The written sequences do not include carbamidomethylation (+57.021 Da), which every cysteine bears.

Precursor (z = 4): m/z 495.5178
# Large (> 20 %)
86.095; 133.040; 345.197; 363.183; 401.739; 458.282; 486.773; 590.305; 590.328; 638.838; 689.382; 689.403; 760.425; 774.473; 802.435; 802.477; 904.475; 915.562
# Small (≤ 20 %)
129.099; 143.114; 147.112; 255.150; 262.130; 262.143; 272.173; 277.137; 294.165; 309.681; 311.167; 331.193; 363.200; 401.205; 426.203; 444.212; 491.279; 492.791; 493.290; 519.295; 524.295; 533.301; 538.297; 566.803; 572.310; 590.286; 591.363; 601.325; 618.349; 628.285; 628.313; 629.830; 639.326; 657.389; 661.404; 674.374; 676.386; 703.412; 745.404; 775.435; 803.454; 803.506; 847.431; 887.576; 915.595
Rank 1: HRPQVAIICGSGLGGLTDK
Assignment confidence: confident
Lower-ranked matches: none
Modifications: only the fixed ones; Calculated mass: 1978.0418 Da; Intensity explained: 60%; Bond coverage: 14 of 18; Organism: Homo sapiens; Stretches of unproven order: H1-R2, P3-V5, G15-L16
Peaks accounted for:
  86.10 immonium L/I
  147.11 y_1
  262.14 y_2
  277.14 b_2-NH3
  294.17 b_2
  309.68 b_5++
  345.20 b_6++
  363.18 y_3
  401.74 b_7++
  458.28 b_8++
  533.30 y_5
  538.30 b_9++
  566.80 b_10++
  572.31 y_6-H2O
  590.31 y_6
  601.33 b_5-NH3
  618.35 b_5
  629.83 b_12-H2O++
  638.84 b_12++
  689.38 b_6
  703.41 y_7
  760.43 y_8
  774.47 a_7
  802.48 b_7
  904.48 y_10
  915.56 b_8

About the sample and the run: Sample species: Homo sapiens. Shotgun proteome profiling of a human induced pluripotent stem cell line using a long monolithic silica C18 column without prefractionation. Replicate injections were measured to build a protein database; no experimental comparison is designed. Experimental condition: material: induced pluripotent stem cells; strain: 32R1-P32. Digest: trypsin. Data were collected on TripleTOF 5600.